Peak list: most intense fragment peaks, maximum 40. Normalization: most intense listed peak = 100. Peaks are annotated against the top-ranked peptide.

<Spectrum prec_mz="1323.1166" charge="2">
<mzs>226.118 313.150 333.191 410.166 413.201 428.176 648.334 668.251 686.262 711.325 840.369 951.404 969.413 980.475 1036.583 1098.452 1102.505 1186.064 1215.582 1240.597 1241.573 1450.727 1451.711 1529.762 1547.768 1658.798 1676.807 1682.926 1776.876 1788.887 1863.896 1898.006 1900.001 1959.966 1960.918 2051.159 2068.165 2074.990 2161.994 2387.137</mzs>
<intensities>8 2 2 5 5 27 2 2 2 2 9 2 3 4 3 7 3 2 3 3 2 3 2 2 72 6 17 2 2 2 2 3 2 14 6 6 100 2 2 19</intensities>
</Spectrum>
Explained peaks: 226.118 int PQ | 313.150 int PQS | 333.191 y2 | 413.201 int PSVE | 428.176 int PQSD | 648.334 y5 | 668.251 b6-H2O | 686.262 b6 | 951.404 b9-H2O | 969.413 b9 | 980.475 y17++ | 1098.452 b10 | 1450.727 y12 | 1529.762 y13-H2O | 1547.768 y13 | 1658.798 y14-H2O | 1676.807 y14 | 1959.966 y17 | 2074.990 y18 | 2387.137 y21
ID: EEPQSDPSVEPPLSQETFSDLWK
Confidence: 90%
Mods: none
Elemental formula: C117H173N27O43
Precursor error: +0.2 ppm
Cleavages seen: 8 of 22
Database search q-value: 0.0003
Observed mass: 2644.219 Da

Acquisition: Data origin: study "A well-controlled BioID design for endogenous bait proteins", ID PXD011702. Sample origin: Homo sapiens. Recorded for this sample: strain: HCT116; material: cells; treatment: doxorubicin and biotin; dose: doxorubicin 1 µM; biotin 50 µM; time: 24 h; medium: McCoy's 5A with dialyzed FBS; extract: streptavidin enrichment of biotinylated proteins. Protease used: trypsin. Instrument for these spectra: Q Exactive. Charge deconvolution was applied to those fragments whose charge was readable.